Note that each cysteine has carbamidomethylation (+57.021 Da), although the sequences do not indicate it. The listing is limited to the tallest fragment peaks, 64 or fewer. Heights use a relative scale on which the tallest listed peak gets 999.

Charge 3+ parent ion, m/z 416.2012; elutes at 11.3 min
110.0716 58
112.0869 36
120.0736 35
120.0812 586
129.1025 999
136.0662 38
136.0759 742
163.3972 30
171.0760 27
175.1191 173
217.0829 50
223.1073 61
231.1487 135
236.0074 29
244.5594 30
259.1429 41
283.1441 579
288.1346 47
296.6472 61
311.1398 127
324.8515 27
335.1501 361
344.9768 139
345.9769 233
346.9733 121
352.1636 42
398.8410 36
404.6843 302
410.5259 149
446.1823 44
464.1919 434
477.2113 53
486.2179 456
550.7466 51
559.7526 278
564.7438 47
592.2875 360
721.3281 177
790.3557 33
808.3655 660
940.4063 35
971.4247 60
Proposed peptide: KFYSEKECR
Probability correct: 0.99
Elemental formula: C54H83N15O17S; Calculated mass: 1245.5812 Da; Intensity explained: 74%; Source protein: Protein AMBP (AMBP, P02760); Residues: 326-334; Protein's organism: Homo sapiens
What each peak is:
110.0716 58 n/a
112.0869 36 imm. R-NH3
120.0736 35 n/a
120.0812 586 imm. F
129.1025 999 n/a
136.0662 38 n/a
136.0759 742 imm. Y
163.3972 30 n/a
171.0760 27 n/a
175.1191 173 y1
217.0829 50 internal SE
223.1073 61 n/a
231.1487 135 n/a
236.0074 29 n/a
244.5594 30 n/a
259.1429 41 b2-NH3
283.1441 579 internal FY-CO
288.1346 47 y4-NH3²⁺
296.6472 61 y4²⁺
311.1398 127 internal FY
324.8515 27 n/a
335.1501 361 y2
344.9768 139 n/a
345.9769 233 n/a
346.9733 121 n/a
352.1636 42 y5-H2O²⁺
398.8410 36 n/a
404.6843 302 y6²⁺
410.5259 149 precursor-NH3³⁺
446.1823 44 y3-H2O
464.1919 434 y3
477.2113 53 y7-H2O²⁺
486.2179 456 y7²⁺
550.7466 51 y8-H2O²⁺
559.7526 278 y8²⁺
564.7438 47 n/a
592.2875 360 y4
721.3281 177 y5
790.3557 33 y6-H2O
808.3655 660 y6
940.4063 35 n/a
971.4247 60 y7

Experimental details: Material from Homo sapiens was analysed. Recorded for this sample: material: urine; clinical group: healthy; extract: protein fraction (ultrafiltration retentate, digested); fraction: fraction 7-9; method: LC-MS/MS, Q Exactive. The fragmentation method was HCD.